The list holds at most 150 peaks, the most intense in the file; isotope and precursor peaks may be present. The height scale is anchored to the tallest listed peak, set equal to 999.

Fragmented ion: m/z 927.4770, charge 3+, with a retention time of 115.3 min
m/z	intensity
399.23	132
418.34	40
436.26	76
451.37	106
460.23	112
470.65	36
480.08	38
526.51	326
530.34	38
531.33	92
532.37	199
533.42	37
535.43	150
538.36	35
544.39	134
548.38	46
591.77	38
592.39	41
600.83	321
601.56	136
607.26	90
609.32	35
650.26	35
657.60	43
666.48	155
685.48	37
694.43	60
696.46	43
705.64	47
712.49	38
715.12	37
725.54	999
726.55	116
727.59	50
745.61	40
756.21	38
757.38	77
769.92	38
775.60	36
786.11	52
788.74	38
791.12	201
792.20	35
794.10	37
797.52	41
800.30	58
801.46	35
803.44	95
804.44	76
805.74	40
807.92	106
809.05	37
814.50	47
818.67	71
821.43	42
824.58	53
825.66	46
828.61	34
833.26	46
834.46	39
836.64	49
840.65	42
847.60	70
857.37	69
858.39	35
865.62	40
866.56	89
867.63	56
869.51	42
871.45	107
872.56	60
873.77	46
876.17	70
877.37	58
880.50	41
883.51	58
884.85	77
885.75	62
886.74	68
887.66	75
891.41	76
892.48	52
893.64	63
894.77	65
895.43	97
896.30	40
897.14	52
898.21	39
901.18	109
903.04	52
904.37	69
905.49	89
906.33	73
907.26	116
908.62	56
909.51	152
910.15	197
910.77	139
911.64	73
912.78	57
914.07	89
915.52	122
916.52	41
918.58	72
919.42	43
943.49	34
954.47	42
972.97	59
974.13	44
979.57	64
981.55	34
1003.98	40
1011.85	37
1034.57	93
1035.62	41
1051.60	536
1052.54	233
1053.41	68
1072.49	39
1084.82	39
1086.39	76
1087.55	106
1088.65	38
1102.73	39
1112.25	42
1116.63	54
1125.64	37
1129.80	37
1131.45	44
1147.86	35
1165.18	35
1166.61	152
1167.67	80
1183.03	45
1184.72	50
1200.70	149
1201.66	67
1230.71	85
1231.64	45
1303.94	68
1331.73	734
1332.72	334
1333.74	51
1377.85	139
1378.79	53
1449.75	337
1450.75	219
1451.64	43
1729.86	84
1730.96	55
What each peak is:
725.54	y12++
1331.73	b9
1051.60	y9
1449.75	y12
1332.72	b9 13C
526.51	y9++
600.83	b8++
1052.54	y9 13C
1450.75	y12 13C
791.12	y13++
532.37	b2
666.48	b9++
1166.61	y10
1200.70	b8
544.39	b7++
871.45	b5
1087.55	b7
807.92	b11++
1034.57	y9-NH3
531.33	y5
914.07	b13++
1729.86	b12
1167.67	y10 13C
1201.66	b8 13C
872.56	b5 13C
694.43	y6
1730.96	b12 13C
954.47	y8
1035.62	y9-NH3 13C
418.34	b1
1088.65	b7 13C
533.42	b2 13C
Peptide candidates:
  (tmtpro)-LNPQNSELMPWDPPYYSGVIR - 99%
Mods: a TMTpro tag on the N-terminus; Molecular formula: C121[13C]7H191N29[15N]2O36S; Error: +4.6 ppm; Matched intensity: 47%; Bond coverage: 11 of 20; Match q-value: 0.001; Organism: Rattus norvegicus; Residues whose order the peaks leave open: P3-N5, S6-E7, P10-W11, P14-Y15, S17-R21

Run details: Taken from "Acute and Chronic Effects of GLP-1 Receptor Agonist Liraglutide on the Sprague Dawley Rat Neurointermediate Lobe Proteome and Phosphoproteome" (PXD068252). The sample derives from Rattus norvegicus. enzyme=trypsin. Instrument and fragmentation method: Orbitrap Fusion Lumos, CID. The fragment scans are low resolution (about ±0.5 m/z).